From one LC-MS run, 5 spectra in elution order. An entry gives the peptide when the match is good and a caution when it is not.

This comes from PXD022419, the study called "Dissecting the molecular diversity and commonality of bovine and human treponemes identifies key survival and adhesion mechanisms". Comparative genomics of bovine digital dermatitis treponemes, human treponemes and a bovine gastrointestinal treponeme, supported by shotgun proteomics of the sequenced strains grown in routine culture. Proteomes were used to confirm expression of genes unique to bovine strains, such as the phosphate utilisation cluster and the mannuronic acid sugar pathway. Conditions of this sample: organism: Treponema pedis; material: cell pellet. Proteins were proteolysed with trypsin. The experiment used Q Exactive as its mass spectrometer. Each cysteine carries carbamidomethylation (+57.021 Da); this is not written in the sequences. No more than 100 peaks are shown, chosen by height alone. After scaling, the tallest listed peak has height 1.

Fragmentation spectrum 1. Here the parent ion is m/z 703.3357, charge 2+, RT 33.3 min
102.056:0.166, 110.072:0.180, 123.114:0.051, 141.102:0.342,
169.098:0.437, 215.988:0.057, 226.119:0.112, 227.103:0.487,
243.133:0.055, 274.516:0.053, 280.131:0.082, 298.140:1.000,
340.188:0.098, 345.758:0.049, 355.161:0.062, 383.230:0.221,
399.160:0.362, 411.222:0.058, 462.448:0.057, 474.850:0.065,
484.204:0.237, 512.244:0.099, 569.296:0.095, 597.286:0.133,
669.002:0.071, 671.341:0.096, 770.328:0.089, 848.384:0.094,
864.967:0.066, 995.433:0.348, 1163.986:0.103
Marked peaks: 399.160: y3 +HNE; 512.244: y4 +I; 770.328: y6 +EE; 995.433: y8 +PQ; 169.098: b2 +AP; 298.140: b3 +E; 411.222: b4 +I; 280.131: b3-H2O; 141.102: a2; 383.230: a4; 226.119: int(PQ); 227.103: int(PE); 243.133: int(EI); 340.188: int(PEI); 355.161: int(PQE); 484.204: int(PQEE); 597.286: int(PQEEI); 102.056: imm(E); 110.072: imm(H)
Possible identities: {"APEIPQEEIHNE": "99%"}
Calculated monoisotopic mass: 1404.6521 Da
Bond coverage: 6 of 11
Order taken from the database: A1-P2, P5-Q6, H10-E12

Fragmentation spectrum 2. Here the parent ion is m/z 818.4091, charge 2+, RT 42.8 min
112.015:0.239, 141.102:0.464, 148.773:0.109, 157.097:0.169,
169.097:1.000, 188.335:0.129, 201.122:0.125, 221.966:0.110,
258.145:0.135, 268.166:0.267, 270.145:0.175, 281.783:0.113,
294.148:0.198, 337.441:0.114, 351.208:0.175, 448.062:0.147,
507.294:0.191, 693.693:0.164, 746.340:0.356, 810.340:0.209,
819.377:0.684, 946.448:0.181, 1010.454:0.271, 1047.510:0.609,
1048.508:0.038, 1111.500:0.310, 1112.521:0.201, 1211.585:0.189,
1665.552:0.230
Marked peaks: 294.148: y2 +M[Oxidation]K; 810.340: y8; 1010.454: y10 +SL; 1111.500: y11 +T; 157.097: b2 +VG; 258.145: b3 +T; 1047.510: y11-CH4SO; 507.294: b6-H2O; 268.166: int(PAV); 270.145: int(TPA); 1048.508: y11-CH4SO 13C
Possible identities: {"VGTPAVTSLGMGAAEM[Oxidation]K": "75%", "VGTPAVTSLGM[Oxidation]GAAEMK": "10%"}

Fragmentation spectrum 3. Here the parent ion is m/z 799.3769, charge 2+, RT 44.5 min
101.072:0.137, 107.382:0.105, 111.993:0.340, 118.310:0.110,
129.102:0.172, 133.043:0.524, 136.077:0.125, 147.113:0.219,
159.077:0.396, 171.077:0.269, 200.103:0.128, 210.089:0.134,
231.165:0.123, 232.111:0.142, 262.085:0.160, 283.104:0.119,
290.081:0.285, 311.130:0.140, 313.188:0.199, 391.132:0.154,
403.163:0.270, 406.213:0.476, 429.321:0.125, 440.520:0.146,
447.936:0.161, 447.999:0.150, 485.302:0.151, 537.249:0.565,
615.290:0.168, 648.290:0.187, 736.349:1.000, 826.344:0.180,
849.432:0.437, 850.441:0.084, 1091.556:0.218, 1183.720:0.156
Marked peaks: 147.113: y1 +K; 406.213: y3 +CV; 537.249: y4 +M; 736.349: y6 +AQ; 849.432: y7 +I; 1091.556: y9 +EI; 159.077: b2 +AS; 129.102: y1-H2O; 648.290: y5-NH3; 200.103: int(AQ); 262.085: int(TC); 290.081: int(CE); 313.188: int(IAQ); 391.132: int(TCE); 403.163: int(CEI); 101.072: imm(Q); 133.043: imm(C(cam)); 850.441: y7 13C
Possible identities: {"ASSTCEIIAQMCVK": "99%"}
Calculated monoisotopic mass: 1596.7310 Da
Bond coverage: 7 of 13
Order taken from the database: A1-S2, S3-C5, E6-I7, A9-Q10, C12-V13

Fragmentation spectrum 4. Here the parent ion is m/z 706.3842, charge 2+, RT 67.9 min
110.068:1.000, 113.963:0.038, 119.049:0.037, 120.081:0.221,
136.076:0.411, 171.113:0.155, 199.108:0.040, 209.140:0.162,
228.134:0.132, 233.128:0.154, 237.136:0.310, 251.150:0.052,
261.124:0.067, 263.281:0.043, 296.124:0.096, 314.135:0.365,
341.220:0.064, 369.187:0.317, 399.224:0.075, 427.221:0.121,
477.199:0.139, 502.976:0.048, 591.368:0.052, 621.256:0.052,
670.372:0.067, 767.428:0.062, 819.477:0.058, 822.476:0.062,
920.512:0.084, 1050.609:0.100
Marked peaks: 369.187: y3 +HVN; 822.476: y7; 1050.609: y9 +DI; 261.124: b2 +YP; 477.199: b4 +TD; 233.128: a2; 296.124: int(PTD-H2O); 314.135: int(PTD); 341.220: int(ILN); 427.221: int(PTDI); 136.076: imm(Y)
Possible identities: {"YPTDILNLIHVN": "90%"}
Calculated monoisotopic mass: 1410.7507 Da
Bond coverage: 5 of 11
Order taken from the database: Y1-P2, L6-I9, H10-N12

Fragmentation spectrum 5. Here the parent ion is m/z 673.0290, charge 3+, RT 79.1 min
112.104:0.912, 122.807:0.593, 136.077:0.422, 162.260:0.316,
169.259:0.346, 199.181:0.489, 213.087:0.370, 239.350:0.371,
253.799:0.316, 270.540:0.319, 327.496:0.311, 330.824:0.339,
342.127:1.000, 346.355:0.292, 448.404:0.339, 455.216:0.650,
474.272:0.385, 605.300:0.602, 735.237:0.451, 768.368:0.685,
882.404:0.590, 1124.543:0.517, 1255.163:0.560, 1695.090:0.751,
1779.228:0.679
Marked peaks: 474.272: y4; 605.300: y5 +M; 768.368: y6 +Y; 882.404: y7 +N; 1124.543: y9 +LE; 199.181: a2; 342.127: int(PDE); 136.077: imm(Y)
Possible identities: {"ILPDEIVILENYMEAVR": "90%"}
Calculated monoisotopic mass: 2016.0602 Da
Bond coverage: 5 of 16
Order taken from the database: I1-I8, L9-E10, E14-R17